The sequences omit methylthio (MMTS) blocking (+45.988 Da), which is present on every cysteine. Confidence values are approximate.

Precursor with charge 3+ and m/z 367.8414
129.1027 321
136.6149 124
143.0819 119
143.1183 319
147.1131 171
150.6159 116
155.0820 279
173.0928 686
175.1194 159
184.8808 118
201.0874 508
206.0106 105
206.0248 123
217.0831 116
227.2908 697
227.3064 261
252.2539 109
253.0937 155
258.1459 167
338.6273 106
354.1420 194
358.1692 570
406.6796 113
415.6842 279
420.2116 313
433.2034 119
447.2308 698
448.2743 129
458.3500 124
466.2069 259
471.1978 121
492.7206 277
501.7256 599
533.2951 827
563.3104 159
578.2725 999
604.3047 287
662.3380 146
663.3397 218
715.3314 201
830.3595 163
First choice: VATDHMGQSR (99%)
Modifications: none; Chemical formula: C43H72N16O16S; Precursor mass error: -0.8 ppm; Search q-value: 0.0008
What each peak is:
* 578.27 = y5
* 447.23 = y4
* 173.09 = int AT
* 501.73 = y9++
* 358.17 = y6++
* 143.12 = a2
* 155.08 = int AT-H2O
* 415.68 = y7++
* 492.72 = y9-H2O++
* 466.21 = y8++
* 715.33 = y6
* 354.14 = int TDH
* 830.36 = y7
* 175.12 = y1
* 253.09 = int DH
* 217.08 = int TD
* 406.68 = y7-H2O++

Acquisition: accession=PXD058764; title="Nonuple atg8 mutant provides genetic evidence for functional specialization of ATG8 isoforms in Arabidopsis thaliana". Material from Arabidopsis thaliana was analysed. Experimental condition: strain: Col-0; material: seedlings, 7-day-old; extract: streptavidin pull-down of biotinylated proteins, on-bead trypsin digest. For digestion, trypsin was used. The instrument in this experiment was Orbitrap Exploris 480; ions were fragmented by HCD.